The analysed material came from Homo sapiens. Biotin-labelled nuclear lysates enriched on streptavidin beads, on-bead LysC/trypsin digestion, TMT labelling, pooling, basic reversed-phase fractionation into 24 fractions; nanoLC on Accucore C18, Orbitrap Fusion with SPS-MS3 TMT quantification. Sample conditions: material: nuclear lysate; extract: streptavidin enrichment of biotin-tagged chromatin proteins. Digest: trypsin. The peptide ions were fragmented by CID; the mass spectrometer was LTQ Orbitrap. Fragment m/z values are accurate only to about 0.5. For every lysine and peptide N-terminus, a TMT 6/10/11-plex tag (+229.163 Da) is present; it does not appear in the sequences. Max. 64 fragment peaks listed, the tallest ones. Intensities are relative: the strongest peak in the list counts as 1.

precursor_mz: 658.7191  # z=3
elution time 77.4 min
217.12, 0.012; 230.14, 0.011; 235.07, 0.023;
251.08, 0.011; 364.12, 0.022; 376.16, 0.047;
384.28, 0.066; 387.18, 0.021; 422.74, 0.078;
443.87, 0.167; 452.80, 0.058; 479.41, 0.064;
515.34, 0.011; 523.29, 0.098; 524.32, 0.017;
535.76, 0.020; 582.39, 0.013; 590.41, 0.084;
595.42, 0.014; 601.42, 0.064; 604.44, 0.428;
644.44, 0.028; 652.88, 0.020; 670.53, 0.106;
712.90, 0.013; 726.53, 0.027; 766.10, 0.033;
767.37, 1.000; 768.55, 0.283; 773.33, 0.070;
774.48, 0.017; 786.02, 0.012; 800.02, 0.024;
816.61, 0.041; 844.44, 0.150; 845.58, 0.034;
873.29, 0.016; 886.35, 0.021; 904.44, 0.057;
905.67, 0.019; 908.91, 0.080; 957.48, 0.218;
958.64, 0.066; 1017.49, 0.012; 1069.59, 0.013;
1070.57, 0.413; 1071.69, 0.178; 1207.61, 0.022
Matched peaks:
| m/z | ion |
|---|---|
| 376.16 | y1 +K |
| 523.29 | y2 +F |
| 670.53 | y3 +F |
| 767.37 | y4 +P |
| 384.28 | y4²⁺ |
| 904.44 | y5 +H |
| 452.80 | y5²⁺ |
| 601.42 | y8²⁺ +ALL |
| 766.10 | y11²⁺ +AEE |
| 816.61 | y12²⁺ +T |
| 773.33 | b5 |
| 387.18 | b5²⁺ |
| 844.44 | b6 +A |
| 422.74 | b6²⁺ |
| 957.48 | b7 +L |
| 479.41 | b7²⁺ |
| 1070.57 | b8 +L |
| 1207.61 | b9 +H |
| 604.44 | b9²⁺ |
| 726.53 | b11²⁺ +PF |
| 800.02 | b12²⁺ +F |
| 443.87 | y5-H2O²⁺ or y9³⁺ |
| 524.32 | y2 13C |
| 768.55 | y4 13C |
| 774.48 | b5 13C |
| 845.58 | b6 13C |
| 958.64 | b7 13C |
| 1071.69 | b8 13C |
Proposed peptide: ITAEEALLHPFFK
Probability correct: 0.99
Alternative assignments: none close
Modifications: only the fixed ones; Calculated monoisotopic mass: 1973.1392 Da; Error: -1.9 ppm; Bonds covered: 10 of 12; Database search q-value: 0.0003; Precursor neutral mass: 1973.135 Da; Residues whose order the peaks leave open: A3-E5